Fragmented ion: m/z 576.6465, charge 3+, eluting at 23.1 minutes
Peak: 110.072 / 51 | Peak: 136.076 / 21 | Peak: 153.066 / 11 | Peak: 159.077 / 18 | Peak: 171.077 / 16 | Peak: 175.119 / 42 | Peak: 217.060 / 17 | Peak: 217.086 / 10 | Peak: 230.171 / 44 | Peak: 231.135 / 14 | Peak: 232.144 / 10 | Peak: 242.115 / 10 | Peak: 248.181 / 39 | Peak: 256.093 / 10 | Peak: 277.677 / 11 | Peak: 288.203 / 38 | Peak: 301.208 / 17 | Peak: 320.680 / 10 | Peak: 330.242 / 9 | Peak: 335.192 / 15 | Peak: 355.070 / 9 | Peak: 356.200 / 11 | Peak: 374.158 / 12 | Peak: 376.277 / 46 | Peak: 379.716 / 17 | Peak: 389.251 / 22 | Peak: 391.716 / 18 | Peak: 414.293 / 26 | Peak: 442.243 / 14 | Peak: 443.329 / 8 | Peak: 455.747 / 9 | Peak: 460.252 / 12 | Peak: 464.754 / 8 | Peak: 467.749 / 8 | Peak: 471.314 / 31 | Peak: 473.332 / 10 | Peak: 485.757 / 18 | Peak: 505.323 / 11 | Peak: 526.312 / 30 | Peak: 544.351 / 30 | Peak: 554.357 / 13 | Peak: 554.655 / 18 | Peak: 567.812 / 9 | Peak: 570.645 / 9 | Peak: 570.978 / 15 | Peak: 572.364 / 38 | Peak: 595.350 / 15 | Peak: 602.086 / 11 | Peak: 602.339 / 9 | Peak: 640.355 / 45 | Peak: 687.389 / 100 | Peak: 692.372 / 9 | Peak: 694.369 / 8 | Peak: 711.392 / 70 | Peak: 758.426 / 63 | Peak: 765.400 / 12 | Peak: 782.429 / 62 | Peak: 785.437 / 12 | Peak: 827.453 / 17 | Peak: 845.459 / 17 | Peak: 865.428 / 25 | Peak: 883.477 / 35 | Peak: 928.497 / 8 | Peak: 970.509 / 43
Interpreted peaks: y1 +R at 175.12, y2 +L at 288.20, y3 +T at 389.25, y4 +H at 526.31, y5 +N at 640.36, y5^2 at 320.68, y6 +A at 711.39, y6^2 at 356.20, y7 +A at 782.43, y7^2 at 391.72, y8 +T at 883.48, y8^2 at 442.24, y9 +S at 970.51, y9^2 at 485.76, b1 +[+229.1629]-A at 301.21, b2 +L at 414.29, b3 +G at 471.31, b4 +T at 572.36, b5 +N[+0.9840] at 687.39, b6 +A at 758.43, b7 +S at 845.46, y6-17 at 694.37, y7-17 at 765.40, b4-18 at 554.36, b7-18 at 827.45, b8-18 at 928.50, prec-18^3 at 570.65, GT internal at 159.08, imm. H at 110.07, cleaved tag at 230.17, prec-18^3 iso1 at 570.98
Best hit: [+229.1629]-ALGTN[+0.9840]ASTAANHTLR
Estimated confidence: 99%
Mods: a TMT 6/10/11-plex tag on the N-terminus and deamidation on N5
Molecular formula: C69[13C]4H123N22[15N]O25
Precursor error: +0.7 ppm
Cleavages seen: 14 of 14
Protein match: E3 SUMO-protein ligase RanBP2 (Ranbp2, A0A8I5YC36)
Residues: 1301-1315
Measured neutral mass: 1726.918 Da
Order taken from the database: none

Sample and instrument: The specimen is from Rattus norvegicus. Conditions of this sample: material: adenohypophysis; multiplexed conditions: negative control and GnRH (gonadorelin) treated. Proteins were cut into peptides with trypsin. Fragmentation by HCD; spectra measured on Q Exactive HF.